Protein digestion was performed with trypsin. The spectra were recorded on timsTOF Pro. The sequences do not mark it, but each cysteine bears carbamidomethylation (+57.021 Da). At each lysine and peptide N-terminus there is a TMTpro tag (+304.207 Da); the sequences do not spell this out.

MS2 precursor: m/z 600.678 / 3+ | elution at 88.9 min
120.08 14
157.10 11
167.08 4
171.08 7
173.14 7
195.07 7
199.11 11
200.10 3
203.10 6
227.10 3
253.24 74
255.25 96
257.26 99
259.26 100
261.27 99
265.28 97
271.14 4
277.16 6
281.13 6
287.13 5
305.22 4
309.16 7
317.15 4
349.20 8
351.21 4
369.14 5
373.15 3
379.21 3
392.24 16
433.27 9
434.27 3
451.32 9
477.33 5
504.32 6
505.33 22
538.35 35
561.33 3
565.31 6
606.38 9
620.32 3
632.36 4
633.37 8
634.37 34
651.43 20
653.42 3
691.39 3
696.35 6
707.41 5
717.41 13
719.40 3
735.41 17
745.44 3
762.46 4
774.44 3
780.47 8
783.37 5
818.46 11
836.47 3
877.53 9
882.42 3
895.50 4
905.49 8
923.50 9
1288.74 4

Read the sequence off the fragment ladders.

From precursor m/z 600.678 and charge 3+, the neutral mass comes to 1799.012 Da.

The y ladder begins at 19.018 (water plus a proton) and is read from the C-terminus:
y1 451.32: +432.30 = K(+304.21)
y2 538.35: +87.03 = S
y3 651.43: +113.08 = L/I
y4 780.47: +129.04 = E
y5 877.53: +97.06 = P
From the end of the y ladder to the whole peptide (MH+): 922.49 = a gap (residues unknown)

Start at 1.007 (a proton) and follow the b series from the N-terminus:
b1 392.24: +391.23 = S with the terminal +304.21
b2 505.33: +113.09 = L/I
b3 634.37: +129.04 = E
b4 735.41: +101.04 = T
b5 836.47: +101.06 = T
b6 923.50: +87.03 = S

Matched peptide: SLETTSPEISK. Calculated mass: 1799.017 Da. These steps cannot tell L from I.

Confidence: 99%
Fragment assignments: y1 (451.32), y2 (538.35), y3 (651.43), y4 (780.47), y5 (877.53), b1 (392.24), b2 (505.33), b3 (634.37), b4 (735.41), b5 (836.47), b6 (923.50), y4-H2O (762.46), b4-H2O (717.41), b5-H2O (818.46), b6-H2O (905.49), a2 (477.33), a3 (606.38), a6 (895.50)